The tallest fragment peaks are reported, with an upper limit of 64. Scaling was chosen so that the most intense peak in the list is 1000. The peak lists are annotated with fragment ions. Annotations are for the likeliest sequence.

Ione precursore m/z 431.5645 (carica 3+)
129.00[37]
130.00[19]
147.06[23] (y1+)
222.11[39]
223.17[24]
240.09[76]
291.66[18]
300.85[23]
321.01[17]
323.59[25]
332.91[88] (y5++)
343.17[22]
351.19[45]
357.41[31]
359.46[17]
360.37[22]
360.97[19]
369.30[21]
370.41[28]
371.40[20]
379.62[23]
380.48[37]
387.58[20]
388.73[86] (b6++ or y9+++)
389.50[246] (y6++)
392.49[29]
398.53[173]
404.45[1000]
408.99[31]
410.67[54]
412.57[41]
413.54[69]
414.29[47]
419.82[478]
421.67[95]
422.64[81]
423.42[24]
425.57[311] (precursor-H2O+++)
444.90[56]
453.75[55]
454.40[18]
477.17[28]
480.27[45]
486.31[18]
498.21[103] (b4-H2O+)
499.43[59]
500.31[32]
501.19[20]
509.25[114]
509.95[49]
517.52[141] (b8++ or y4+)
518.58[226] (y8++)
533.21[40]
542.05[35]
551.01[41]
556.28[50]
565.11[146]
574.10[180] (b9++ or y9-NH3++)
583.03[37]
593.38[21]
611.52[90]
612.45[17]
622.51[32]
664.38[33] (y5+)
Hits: {"EKEELM(ox)EKLK": "99%"}
PTMs: oxidation on M6
Elemental formula: C55H97N13O20S
Backbone bonds with an ion: 4 of 9
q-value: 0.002
Organism: Mus musculus
Neutral mass: 1291.672 Da

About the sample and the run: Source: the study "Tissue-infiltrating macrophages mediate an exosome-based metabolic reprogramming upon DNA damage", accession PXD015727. The sample material stems from Mus musculus. Conditions of this sample: run type: fraction series; material: bone marrow-derived macrophage conditioned medium; medium: serum-free medium; time: 24 hours culture; extract: SDS-PAGE gel slices, in-gel trypsin digest. Proteins were cut into peptides with trypsin. Data were collected on LTQ Orbitrap. Fragment m/z values are accurate only to about 0.5.